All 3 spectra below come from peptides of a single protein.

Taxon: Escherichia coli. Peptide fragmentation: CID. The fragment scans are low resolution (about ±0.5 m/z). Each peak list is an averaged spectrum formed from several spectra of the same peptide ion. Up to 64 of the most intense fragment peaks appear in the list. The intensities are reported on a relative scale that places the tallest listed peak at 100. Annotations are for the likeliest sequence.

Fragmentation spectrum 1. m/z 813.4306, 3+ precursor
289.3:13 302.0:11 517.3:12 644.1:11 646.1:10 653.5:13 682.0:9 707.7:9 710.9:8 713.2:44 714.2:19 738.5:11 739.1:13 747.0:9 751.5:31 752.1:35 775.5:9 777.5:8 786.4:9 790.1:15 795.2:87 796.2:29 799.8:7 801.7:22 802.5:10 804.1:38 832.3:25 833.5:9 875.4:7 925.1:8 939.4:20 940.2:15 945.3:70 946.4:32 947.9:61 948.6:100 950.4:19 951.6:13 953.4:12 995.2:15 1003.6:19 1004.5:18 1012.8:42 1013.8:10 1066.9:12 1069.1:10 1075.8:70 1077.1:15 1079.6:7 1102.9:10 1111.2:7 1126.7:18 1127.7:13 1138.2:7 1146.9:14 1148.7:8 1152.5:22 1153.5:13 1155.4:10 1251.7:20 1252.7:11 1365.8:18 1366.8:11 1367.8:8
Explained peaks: 289.3 [y3 +AAK]; 517.3 [y5 +LD]; 646.1 [y6 +E]; 775.5 [y7 +E]; 832.3 [y8 +G]; 945.3 [y9 +L]; 644.1 [y12(2+) +VNK]; 947.9 [y17(2+)]; 1012.8 [y18(2+) +E]; 1069.1 [y19(2+) +I]; 713.2 [y19(3+)]; 1126.7 [y20(2+) +D]; 751.5 [y20(3+)]; 302.0 [b3 +GED]; 1152.5 [b10]; 1251.7 [b11 +V]; 1365.8 [b12 +N]; 804.1 [b14(2+) +KL]; 1075.8 [b19(2+)]; 1111.2 [b20(2+) +A]; 1146.9 [b21(2+) +A]; 1003.6 [y18-H2O(2+)]; 738.5 [b13-H2O(2+)]; 946.4 [y9 isotope]; 1153.5 [b10 isotope]; 1252.7 [b11 isotope]; 1366.8 [b12 isotope]
Call: GEDIEPLRLEVNKLGEELDAAK [0.99]

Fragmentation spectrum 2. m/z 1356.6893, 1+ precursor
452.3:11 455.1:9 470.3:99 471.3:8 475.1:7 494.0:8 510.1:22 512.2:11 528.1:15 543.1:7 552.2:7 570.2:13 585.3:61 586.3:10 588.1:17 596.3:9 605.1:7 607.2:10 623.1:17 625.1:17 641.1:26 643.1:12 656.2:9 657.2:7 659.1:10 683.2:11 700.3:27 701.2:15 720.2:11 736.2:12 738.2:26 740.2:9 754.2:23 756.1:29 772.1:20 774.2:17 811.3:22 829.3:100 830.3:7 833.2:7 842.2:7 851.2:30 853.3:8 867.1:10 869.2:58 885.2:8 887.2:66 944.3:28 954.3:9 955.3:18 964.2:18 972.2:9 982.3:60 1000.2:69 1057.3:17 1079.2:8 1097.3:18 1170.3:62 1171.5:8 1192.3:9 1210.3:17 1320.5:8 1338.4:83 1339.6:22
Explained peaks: 470.3 [y4]; 585.3 [y5 +D]; 700.3 [y6 +D]; 829.3 [y7 +E]; 944.3 [y8 +D]; 1057.3 [y9 +I]; 1170.3 [y10 +I]; 528.1 [b5]; 772.1 [b7 +ED]; 887.2 [b8 +D]; 1000.2 [b9 +L]; 1097.3 [b10 +P]; 1210.3 [b11 +I]; 452.3 [y4-H2O]; 811.3 [y7-H2O]; 754.2 [b7-H2O]; 869.2 [b8-H2O]; 982.3 [b9-H2O]; 1079.2 [b10-H2O]; 1192.3 [b11-H2O]; 1338.4 [p-H2O]; 471.3 [y4 isotope]; 586.3 [y5 isotope]; 701.2 [y6 isotope]; 830.3 [y7 isotope]; 1171.5 [y10 isotope]
Call: GEIIDEDDLPIK [0.99]

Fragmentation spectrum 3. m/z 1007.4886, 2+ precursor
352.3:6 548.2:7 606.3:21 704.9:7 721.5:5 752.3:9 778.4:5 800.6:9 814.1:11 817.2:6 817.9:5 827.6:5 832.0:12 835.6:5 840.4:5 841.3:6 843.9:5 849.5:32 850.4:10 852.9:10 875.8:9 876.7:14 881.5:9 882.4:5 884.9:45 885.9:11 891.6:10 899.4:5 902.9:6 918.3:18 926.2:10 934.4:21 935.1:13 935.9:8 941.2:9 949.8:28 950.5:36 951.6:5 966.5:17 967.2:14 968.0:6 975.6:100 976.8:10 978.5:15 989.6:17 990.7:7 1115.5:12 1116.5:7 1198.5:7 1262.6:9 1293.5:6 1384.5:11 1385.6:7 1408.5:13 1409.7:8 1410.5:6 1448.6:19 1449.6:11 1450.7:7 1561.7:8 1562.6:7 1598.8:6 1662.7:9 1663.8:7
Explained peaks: 606.3 [y6]; 721.5 [y7 +D]; 891.6 [y9 +GL]; 978.5 [y10 +S]; 1115.5 [y11 +H]; 1262.6 [y12 +M[Oxidation]]; 1448.6 [y14 +GE]; 1561.7 [y15 +L]; 1662.7 [y16 +T]; 832.0 [y16(2+)]; 881.5 [y17(2+) +V]; 949.8 [y18(2+) +H]; 752.3 [b7]; 899.4 [b8 +M[Oxidation]]; 1293.5 [b12]; 1408.5 [b13 +D]; 704.9 [b13(2+)]; 778.4 [b14(2+) +F]; 814.1 [b15(2+) +A]; 849.5 [b16(2+) +A]; 884.9 [b17(2+) +A]; 934.4 [b18(2+) +V]; 548.2 [b5-H2O]; 1116.5 [y11 isotope]; 1409.7 [b13 isotope]; 1449.6 [y14 isotope]; 1562.6 [y15 isotope]; 1663.8 [y16 isotope]
Call: DHVTLGEM[Oxidation]HSGLDFAAAVK [0.99]

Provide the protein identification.
Serine--tRNA ligase (serS, P0A8L1).

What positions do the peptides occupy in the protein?
GEDIEPLRLEVNKLGEELDAAK (65-86), DHVTLGEMHSGLDFAAAVK (138-156), GEIIDEDDLPIK (248-259).

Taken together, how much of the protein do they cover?
Residue count: 53 covered of 430 total (12%).